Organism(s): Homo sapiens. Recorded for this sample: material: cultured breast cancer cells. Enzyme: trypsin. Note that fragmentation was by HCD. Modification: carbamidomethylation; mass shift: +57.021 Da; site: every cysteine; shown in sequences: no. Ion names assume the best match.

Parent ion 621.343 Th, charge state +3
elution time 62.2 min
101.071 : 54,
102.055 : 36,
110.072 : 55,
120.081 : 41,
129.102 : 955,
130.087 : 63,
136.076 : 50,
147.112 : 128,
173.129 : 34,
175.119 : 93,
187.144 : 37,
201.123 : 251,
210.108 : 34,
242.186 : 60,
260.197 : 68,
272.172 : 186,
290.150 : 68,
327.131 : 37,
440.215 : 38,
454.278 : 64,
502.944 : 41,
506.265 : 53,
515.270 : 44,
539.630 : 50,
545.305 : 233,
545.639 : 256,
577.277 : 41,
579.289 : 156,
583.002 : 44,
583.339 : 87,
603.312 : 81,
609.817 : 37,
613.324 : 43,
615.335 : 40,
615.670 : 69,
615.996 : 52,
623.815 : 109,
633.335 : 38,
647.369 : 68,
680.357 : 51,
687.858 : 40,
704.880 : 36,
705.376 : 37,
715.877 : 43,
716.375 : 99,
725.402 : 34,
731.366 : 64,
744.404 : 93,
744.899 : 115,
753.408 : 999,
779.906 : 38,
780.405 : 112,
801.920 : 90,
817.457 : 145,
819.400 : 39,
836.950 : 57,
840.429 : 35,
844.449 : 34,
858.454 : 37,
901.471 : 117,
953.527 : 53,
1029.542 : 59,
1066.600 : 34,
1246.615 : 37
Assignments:
  147.112 y(1)
  260.197 y(2)
  454.278 y(4)
  725.402 y(6)
  840.429 y(7)
  953.527 y(8)
  1066.600 y(9)
  753.408 y(13) 2+
  817.457 y(14) 2+
  545.305 y(14) 3+
  583.002 y(15) 3+
  647.369 b(11) 2+
  704.880 b(12) 2+
  801.920 b(14) 2+
  858.454 b(15) 2+
  129.102 y(1)-H2O
  130.087 y(1)-NH3
  242.186 y(2)-H2O
  744.404 y(13)-H2O 2+
  744.899 y(13)-NH3 2+
  201.123 a(2)
  615.335 precursor-H2O 3+
  615.670 precursor-NH3 3+
  327.131 int PDN
  440.215 int PDNI
  110.072 immonium H
  545.639 y(14) 3+ M+1
  583.339 y(15) 3+ M+1
  705.376 b(12) 2+ M+1
Top candidate: DIKPDNILIDRDGHIK
Assignment confidence: very strong
Formula: C81H136N24O26; Share of listed intensity explained: 66%; Bond coverage: 11 of 15; Species: Homo sapiens
Another precursor seems to contribute: LTQGLQEALDR (2+, m/z 622.34): y(1) 175.119, y(5) 603.312, y(6) 731.366, y(7) 844.449, y(8) 901.471